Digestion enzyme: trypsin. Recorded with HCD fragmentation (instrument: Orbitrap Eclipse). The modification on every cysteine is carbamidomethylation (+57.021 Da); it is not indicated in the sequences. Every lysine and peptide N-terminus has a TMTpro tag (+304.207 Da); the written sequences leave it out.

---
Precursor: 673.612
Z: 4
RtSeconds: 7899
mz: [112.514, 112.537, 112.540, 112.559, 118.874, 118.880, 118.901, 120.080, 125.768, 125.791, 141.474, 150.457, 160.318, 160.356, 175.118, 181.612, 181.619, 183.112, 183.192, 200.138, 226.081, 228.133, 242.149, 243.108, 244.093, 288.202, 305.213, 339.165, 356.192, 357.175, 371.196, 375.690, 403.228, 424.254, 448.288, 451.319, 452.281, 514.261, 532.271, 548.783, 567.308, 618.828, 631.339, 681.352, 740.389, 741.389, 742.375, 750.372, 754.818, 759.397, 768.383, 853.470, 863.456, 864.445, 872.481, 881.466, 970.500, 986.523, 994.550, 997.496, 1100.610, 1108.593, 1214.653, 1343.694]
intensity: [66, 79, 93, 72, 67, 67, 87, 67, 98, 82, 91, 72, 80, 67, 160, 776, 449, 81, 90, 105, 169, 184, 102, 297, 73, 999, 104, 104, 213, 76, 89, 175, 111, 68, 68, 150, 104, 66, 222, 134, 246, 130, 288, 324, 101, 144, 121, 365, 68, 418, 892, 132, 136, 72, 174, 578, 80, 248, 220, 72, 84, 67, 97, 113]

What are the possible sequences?
FDNSLINQIENLNIQVEDIR
Confidence: 99%
Other candidates: none

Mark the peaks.
Imm-F = 120.08, y1 = 175.12, internal-IN-CO = 200.14, internal-EN-H2O = 226.08, internal-IN = 228.13, internal-QI = 242.15, internal-NQ = 243.11, internal-EN = 244.09, y2 = 288.20, cleaved tag = 305.21, internal-IEN-H2O = 339.17, internal-INQ = 356.19, internal-IEN = 357.18, y6-H2O++ = 371.20, y3 = 403.23, b1 = 452.28, y4-H2O = 514.26, y4 = 532.27, b2 = 567.31, y5 = 631.34, b3 = 681.35, a4 = 740.39, y6-H2O = 741.39, y6-NH3 = 742.38, b4-H2O = 750.37, y6 = 759.40, b4 = 768.38, a5 = 853.47, b5-H2O = 863.46, b5-NH3 = 864.45, y7 = 872.48, b5 = 881.47, y8 = 986.52, b6 = 994.55, b7 = 1108.59

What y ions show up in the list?
y1, y2, y3, y4, y5, y6, y7 and y8.

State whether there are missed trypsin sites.
Missed sites: 0.

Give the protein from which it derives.
Lysyl oxidase homolog 2 (LOXL2, Q9Y4K0), residues 168 to 187.

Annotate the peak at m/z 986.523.
The peak at m/z 986.523 is y8: the last 8 residues (NIQVEDIR), charge 1+.